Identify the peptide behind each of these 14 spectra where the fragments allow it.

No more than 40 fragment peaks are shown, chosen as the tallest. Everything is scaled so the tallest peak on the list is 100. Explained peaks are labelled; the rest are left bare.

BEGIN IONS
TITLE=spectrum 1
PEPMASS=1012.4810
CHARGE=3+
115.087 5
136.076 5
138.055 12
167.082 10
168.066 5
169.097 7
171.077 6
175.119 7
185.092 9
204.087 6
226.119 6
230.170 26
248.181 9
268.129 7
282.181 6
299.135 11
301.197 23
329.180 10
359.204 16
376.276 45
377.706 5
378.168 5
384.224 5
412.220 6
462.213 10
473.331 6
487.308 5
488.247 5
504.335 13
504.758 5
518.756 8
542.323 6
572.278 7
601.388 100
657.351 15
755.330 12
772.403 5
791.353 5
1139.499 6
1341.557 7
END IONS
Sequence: unidentified

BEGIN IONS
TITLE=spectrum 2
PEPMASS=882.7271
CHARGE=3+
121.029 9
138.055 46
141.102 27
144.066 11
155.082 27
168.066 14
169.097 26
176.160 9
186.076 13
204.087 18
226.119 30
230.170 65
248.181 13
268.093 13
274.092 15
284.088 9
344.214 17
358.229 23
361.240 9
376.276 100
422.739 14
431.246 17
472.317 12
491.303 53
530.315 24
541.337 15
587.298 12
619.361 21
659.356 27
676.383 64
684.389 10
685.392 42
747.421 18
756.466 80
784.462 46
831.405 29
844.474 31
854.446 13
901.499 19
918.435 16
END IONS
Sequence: no confident match

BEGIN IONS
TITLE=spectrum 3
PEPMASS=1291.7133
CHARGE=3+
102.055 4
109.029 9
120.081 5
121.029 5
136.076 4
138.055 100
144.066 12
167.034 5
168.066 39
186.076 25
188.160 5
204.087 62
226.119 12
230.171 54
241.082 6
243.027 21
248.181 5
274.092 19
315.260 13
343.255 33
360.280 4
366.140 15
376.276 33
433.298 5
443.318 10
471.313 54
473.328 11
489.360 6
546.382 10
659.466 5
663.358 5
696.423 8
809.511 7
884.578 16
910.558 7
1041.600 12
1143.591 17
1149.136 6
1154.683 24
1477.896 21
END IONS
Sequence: unassigned

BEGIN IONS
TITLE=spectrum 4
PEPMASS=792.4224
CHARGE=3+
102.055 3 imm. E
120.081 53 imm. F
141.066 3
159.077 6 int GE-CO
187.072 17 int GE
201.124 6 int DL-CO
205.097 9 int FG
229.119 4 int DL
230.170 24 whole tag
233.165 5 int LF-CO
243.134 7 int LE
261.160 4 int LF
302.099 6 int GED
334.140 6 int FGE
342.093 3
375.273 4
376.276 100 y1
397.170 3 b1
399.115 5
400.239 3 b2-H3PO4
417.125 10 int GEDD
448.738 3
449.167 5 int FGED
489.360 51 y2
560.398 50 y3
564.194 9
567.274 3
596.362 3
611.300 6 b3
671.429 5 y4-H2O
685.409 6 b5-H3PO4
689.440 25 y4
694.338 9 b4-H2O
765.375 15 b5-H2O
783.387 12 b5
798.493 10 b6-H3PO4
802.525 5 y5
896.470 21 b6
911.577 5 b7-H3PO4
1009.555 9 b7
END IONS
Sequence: [+229.1629]-S[+79.9663]TITALLFGEDDLEALK[+229.1629] selected as M+1, 60%; [+229.1629]-ST[+79.9663]ITALLFGEDDLEALK[+229.1629] selected as M+1, 40%
The fragments leave the site open.
Taxon: Homo sapiens

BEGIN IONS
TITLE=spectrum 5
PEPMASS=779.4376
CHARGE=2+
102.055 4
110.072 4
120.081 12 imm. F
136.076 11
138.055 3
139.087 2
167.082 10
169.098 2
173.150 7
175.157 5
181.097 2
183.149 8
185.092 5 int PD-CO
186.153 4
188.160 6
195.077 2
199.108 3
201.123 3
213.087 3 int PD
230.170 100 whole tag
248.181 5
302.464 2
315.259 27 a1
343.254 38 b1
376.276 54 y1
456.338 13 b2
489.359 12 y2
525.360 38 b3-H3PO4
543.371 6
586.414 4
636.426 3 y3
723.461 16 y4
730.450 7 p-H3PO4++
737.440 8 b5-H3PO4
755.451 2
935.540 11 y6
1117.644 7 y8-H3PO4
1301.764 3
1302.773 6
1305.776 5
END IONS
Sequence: [+229.1629]-ILS[+79.9663]PDSFIK[+229.1629], 99%
Modifications: a TMT 6/10/11-plex tag on the N-terminus, phosphorylation on S3 and a TMT 6/10/11-plex tag on K9; Taxon: Homo sapiens; Order not fixed by the main ion series: P4-D5

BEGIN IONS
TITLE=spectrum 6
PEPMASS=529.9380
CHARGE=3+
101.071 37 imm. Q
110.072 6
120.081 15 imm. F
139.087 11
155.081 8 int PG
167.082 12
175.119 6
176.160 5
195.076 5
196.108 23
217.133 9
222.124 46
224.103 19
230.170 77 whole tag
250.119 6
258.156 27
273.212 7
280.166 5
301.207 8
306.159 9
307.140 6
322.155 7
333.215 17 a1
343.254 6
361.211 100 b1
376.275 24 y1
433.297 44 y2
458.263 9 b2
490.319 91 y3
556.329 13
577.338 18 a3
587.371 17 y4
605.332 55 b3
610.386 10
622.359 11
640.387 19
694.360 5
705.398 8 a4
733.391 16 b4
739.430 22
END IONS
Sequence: [+229.1629]-MPFQTS[+79.9663]PGGK[+229.1629], 90%; [+229.1629]-MPFQT[+79.9663]SPGGK[+229.1629], 10%
The fragments leave the site open.
Modifications: a TMT 6/10/11-plex tag on the N-terminus, phosphorylation on S6 and a TMT 6/10/11-plex tag on K10; Taxon: Homo sapiens; Order not fixed by the main ion series: T5-S6

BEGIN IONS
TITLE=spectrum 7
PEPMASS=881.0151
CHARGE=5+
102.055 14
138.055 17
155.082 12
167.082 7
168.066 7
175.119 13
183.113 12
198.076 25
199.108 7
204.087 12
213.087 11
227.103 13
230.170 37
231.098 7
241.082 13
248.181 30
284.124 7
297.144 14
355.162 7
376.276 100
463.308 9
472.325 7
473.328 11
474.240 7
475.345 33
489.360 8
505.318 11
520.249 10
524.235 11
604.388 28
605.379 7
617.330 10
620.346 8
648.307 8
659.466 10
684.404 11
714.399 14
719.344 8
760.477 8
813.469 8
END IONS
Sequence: unidentified

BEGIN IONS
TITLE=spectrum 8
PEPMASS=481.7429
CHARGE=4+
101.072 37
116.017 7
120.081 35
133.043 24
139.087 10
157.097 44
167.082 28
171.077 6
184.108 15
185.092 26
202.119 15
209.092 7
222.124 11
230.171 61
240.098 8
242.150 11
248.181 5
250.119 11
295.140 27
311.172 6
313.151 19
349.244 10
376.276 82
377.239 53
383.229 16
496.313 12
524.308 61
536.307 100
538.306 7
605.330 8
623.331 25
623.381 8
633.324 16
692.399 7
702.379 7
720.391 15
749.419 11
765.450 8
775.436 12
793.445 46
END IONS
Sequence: unknown

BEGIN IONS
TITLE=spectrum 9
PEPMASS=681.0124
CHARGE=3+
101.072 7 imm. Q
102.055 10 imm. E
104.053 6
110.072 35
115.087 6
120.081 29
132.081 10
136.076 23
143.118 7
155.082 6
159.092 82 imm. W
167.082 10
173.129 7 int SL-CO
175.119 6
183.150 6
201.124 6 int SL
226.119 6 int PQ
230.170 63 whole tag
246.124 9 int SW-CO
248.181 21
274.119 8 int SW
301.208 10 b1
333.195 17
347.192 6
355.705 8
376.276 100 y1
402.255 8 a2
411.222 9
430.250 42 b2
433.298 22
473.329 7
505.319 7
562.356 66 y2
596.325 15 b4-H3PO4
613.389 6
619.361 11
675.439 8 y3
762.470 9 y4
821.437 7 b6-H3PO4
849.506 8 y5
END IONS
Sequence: [+229.1629]-AEPS[+79.9663]PQSWSSLWK[+229.1629], 99%
Modifications: a TMT 6/10/11-plex tag on the N-terminus, phosphorylation on S4 and a TMT 6/10/11-plex tag on K13; Taxon: Homo sapiens; Order not fixed by the main ion series: P3-W8

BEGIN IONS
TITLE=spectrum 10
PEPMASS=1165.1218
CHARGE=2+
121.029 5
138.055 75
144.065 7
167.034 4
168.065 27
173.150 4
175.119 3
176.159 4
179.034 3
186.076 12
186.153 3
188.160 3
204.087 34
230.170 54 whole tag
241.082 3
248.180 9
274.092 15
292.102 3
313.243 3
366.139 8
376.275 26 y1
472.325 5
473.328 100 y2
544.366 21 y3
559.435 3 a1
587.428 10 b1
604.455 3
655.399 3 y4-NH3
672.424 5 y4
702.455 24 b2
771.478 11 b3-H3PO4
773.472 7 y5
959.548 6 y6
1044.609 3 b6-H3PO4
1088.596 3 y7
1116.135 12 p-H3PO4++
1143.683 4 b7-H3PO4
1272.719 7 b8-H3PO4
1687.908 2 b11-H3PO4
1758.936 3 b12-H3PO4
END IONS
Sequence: [+229.1629]-K[+229.1629]DS[+79.9663]SSVVEWTQAPK[+229.1629], 65%; [+229.1629]-K[+229.1629]DSSS[+79.9663]VVEWTQAPK[+229.1629], 20%; [+229.1629]-K[+229.1629]DSS[+79.9663]SVVEWTQAPK[+229.1629], 15%
The fragments leave the site open.
Taxon: Homo sapiens

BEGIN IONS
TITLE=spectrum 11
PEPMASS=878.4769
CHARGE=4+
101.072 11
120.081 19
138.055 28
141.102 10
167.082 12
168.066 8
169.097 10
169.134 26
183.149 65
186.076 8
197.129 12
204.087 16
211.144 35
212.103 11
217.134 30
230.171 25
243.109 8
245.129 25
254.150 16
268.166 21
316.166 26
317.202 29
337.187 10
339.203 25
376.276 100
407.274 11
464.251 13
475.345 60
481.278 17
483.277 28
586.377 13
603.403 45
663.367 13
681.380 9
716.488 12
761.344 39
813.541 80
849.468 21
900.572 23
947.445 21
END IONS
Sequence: no confident match

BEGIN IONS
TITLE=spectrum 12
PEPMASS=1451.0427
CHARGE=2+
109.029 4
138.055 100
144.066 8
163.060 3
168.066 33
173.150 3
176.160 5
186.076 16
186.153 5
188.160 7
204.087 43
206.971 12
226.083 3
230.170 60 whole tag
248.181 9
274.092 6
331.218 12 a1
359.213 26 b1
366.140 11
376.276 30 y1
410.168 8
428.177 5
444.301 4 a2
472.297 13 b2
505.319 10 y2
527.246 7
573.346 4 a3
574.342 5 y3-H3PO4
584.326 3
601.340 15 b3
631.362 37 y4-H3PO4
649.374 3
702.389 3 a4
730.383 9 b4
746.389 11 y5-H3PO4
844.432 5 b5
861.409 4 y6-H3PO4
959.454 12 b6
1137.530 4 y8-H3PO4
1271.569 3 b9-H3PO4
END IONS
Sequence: [+229.1629]-ELEENDS[+79.9663]ENS[+79.9663]EFEDDGS[+79.9663]EK[+229.1629] selected as M+1, 99%
Modifications: a TMT 6/10/11-plex tag on the N-terminus, phosphorylation on S7, phosphorylation on S10, phosphorylation on S17 and a TMT 6/10/11-plex tag on K19; Taxon: Homo sapiens; Order not fixed by the main ion series: S7-S17

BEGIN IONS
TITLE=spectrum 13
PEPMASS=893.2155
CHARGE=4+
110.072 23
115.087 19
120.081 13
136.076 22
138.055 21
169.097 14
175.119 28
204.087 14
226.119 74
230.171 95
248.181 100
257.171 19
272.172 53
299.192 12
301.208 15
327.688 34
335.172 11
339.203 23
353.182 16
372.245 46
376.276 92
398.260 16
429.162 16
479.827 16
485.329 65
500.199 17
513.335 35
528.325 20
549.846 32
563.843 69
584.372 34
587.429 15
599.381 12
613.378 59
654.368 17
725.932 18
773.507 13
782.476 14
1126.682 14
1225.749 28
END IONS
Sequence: not identified

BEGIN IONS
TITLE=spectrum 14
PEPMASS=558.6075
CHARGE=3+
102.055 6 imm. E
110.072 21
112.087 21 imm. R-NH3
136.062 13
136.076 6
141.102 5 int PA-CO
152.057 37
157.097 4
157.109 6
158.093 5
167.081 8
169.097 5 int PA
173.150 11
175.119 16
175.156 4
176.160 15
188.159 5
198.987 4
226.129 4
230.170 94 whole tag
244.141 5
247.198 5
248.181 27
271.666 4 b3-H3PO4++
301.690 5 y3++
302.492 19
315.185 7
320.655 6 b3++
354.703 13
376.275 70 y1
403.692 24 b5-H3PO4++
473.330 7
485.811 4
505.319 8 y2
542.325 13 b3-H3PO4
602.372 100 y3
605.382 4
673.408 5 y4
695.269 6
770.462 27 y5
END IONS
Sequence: [+229.1629]-SRS[+79.9663]PS[+79.9663]PAPEK[+229.1629], 65%; [+229.1629]-S[+79.9663]RSPS[+79.9663]PAPEK[+229.1629], 35%
The fragments leave the site open.
Taxon: Homo sapiens

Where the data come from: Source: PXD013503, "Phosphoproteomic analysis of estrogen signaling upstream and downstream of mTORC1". Sample species: Homo sapiens. Instrument of acquisition: Q Exactive.